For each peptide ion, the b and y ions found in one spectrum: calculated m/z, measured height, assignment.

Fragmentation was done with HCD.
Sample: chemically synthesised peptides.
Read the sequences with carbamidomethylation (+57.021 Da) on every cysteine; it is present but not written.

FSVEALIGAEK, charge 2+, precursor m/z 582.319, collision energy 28
(147.113 1587) = y1
(235.108 6035) = b2
(276.155 536) = y2
(334.176 474) = b3
(347.193 723) = y3
(404.214 3662) = y4
(463.219 1221) = b4
(465.269 1597) = y9^2
(508.785 471) = y10^2
(517.298 2876) = y5
(534.256 491) = b5
(630.382 3701) = y6
(647.340 1161) = b6
(701.419 7558) = y7
(760.424 743) = b7
(830.462 9999) = y8
(929.530 7382) = y9
(1016.562 4521) = y10

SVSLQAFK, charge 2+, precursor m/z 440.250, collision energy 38
(147.113 9999) = y1
(187.108 5576) = b2
(294.181 5668) = y2
(365.218 3535) = y3
(493.277 2009) = y4
(693.393 5732) = y6

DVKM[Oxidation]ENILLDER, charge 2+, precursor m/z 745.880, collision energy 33
(175.119 2409) = y1
(215.103 425) = b2
(304.162 9999) = y2
(343.198 955) = b3
(419.188 2012) = y3
(490.233 612) = b4
(532.273 2262) = y4
(574.784 150) = y9^2
(619.276 419) = b5
(638.832 5014) = y10^2
(645.357 4555) = y5
(688.366 1516) = y11^2
(733.319 309) = b6
(758.441 1971) = y6
(846.403 362) = b7
(872.484 2942) = y7
(959.487 207) = b8
(1001.526 4790) = y8
(1072.571 212) = b9
(1148.562 3359) = y9
(1187.598 231) = b10
(1276.657 469) = y10

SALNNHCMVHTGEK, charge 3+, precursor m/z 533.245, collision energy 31
(147.113 716) = y1
(159.076 2522) = b2
(272.160 426) = b3
(276.155 97) = y2
(286.145 374) = y5^2
(333.177 617) = y3
(399.172 79) = b7^2
(434.225 1722) = y4
(481.215 435) = y8^2
(549.745 2007) = y9^2
(571.283 1539) = y5
(582.755 236) = b10^2
(606.766 1764) = y10^2
(633.279 90) = b11^2
(661.790 77) = b12^2
(663.788 5703) = y11^2
(670.352 643) = y6
(720.330 9999) = y12^2
(726.311 565) = b13^2
(755.848 1662) = y13^2
(797.336 215) = b7
(801.392 747) = y7
(928.376 236) = b8
(961.423 1361) = y8
(1027.445 337) = b9
(1098.482 361) = y9

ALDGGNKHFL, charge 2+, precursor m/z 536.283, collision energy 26
(132.102 368) = y1
(185.128 4182) = b2
(279.170 3530) = y2
(300.155 1854) = b3
(386.709 2210) = y7^2
(397.201 2971) = b8^2
(416.229 1412) = y3
(444.222 6371) = y8^2
(470.735 5322) = b9^2
(500.764 3757) = y9^2
(544.324 445) = y4
(656.336 409) = b7
(658.367 282) = y5
(715.389 651) = y6
(772.410 3486) = y7
(793.395 2109) = b8
(887.437 9999) = y8
(940.464 243) = b9

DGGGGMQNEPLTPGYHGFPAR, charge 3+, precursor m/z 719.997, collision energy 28
(173.056 635) = b2
(175.119 3410) = y1
(287.099 586) = b4
(342.682 611) = y6^2
(343.209 1246) = y3
(344.120 1105) = b5
(452.725 958) = y8^2
(475.161 721) = b6
(501.251 8197) = y9^2
(547.299 1767) = y5
(551.775 3091) = y10^2
(603.219 607) = b7
(608.317 629) = y11^2
(656.844 9999) = y12^2
(684.358 1853) = y6
(721.365 1025) = y13^2
(778.386 3137) = y14^2
(842.416 1044) = y15^2
(846.305 1023) = b9
(1001.495 4831) = y9
(1102.543 964) = y10
(1312.680 1133) = y12

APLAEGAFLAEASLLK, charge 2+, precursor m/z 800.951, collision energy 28
(147.113 3332) = y1
(169.097 7865) = b2
(260.197 1699) = y2
(282.181 8949) = b3
(353.218 4121) = b4
(460.313 1251) = y4
(482.261 5029) = b5
(531.350 1612) = y5
(539.282 1666) = b6
(610.320 2905) = b7
(660.393 1885) = y6
(731.430 4790) = y7
(757.388 1568) = b8
(844.514 3029) = y8
(870.472 2854) = b9
(991.582 4751) = y9
(1062.619 2472) = y10
(1119.641 9999) = y11
(1141.589 1611) = b12
(1248.683 6616) = y12
(1319.721 5205) = y13
(1432.805 1703) = y14